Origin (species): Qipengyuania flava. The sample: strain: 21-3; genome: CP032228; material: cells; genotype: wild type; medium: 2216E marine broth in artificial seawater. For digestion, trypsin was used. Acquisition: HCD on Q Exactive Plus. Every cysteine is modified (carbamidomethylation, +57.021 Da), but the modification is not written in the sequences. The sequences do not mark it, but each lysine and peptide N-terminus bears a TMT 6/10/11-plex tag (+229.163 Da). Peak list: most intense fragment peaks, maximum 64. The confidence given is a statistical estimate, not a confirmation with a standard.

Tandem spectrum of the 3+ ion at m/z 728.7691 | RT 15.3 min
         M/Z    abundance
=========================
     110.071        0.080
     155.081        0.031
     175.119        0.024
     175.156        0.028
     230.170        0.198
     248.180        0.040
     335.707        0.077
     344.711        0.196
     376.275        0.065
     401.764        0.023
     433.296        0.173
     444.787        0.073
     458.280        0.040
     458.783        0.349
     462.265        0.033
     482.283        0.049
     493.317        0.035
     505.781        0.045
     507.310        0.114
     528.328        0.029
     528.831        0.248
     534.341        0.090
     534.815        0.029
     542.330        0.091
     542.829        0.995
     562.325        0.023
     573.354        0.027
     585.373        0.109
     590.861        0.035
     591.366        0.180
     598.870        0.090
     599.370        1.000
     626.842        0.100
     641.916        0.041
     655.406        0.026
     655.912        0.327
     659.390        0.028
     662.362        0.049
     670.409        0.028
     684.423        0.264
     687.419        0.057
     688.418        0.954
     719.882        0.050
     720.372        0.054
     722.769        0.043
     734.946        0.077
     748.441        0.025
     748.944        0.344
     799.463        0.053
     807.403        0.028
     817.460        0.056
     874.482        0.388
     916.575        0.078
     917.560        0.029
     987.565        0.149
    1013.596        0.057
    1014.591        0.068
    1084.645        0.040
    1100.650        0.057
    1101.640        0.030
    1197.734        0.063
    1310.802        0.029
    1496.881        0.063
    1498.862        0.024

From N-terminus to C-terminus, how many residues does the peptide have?
Residues: 15.

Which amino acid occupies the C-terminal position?
K (lysine).

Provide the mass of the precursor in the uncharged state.
2183.285 Da [(m/z − 1.00728) × 3].

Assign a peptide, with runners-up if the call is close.
TKNNPALIGEPGTGK (very strong)

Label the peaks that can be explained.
[(376.28, "y1"), (433.30, "y2"), (534.34, "y3"), (591.37, "y4"), (688.42, "y5"), (344.71, "y5(2+)"), (817.46, "y6"), (874.48, "y7"), (987.57, "y8"), (1100.65, "y9"), (401.76, "b3(2+)"), (458.78, "b4(2+)"), (507.31, "b5(2+)"), (1084.65, "b6"), (542.83, "b6(2+)"), (1197.73, "b7"), (599.37, "b7(2+)"), (655.91, "b8(2+)"), (684.42, "b9(2+)"), (1496.88, "b10"), (748.94, "b10(2+)"), (573.35, "y4-18"), (670.41, "y5-18"), (335.71, "y5-18(2+)"), (590.86, "b7-17(2+)"), (722.77, "p-18(3+)"), (155.08, "internal-PG"), (230.17, "whole tag")]